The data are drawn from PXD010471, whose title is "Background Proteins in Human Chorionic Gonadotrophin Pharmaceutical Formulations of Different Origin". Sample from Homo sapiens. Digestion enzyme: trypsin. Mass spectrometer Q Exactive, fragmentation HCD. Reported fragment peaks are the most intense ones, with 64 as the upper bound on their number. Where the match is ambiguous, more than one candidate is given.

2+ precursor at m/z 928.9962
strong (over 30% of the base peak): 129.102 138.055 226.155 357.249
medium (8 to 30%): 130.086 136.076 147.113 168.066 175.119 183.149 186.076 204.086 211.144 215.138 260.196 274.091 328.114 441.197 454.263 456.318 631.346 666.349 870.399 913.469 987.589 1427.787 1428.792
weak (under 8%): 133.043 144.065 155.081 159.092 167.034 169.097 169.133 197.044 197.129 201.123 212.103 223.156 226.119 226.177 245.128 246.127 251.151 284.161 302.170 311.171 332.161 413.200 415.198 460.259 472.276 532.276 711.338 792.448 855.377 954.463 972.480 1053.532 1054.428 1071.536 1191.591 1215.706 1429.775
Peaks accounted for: 147.113: y1 +K, 260.196: y2 +L, 357.249: y3 +P, 456.318: y4 +V, 987.589: y9, 1215.706: y11 +DL, 1427.787: y13 +PD, 870.399: b8, 129.102: y1-H2O, 130.086: y1-NH3, 1428.792: y13 13C
Best hit: TCPKPDDLPFSTVVPLK
Estimated confidence: 85%
Mods: none
Formula: C85H137N19O25S
Precursor error: +1.3 ppm
Share of listed intensity explained: 31%
From protein: Beta-2-glycoprotein 1 (APOH, P02749)
Organism: Homo sapiens
Measured neutral mass: 1855.978 Da
Stretches of unproven order: T1-K4, P5-D6, D7-L8, P9-V13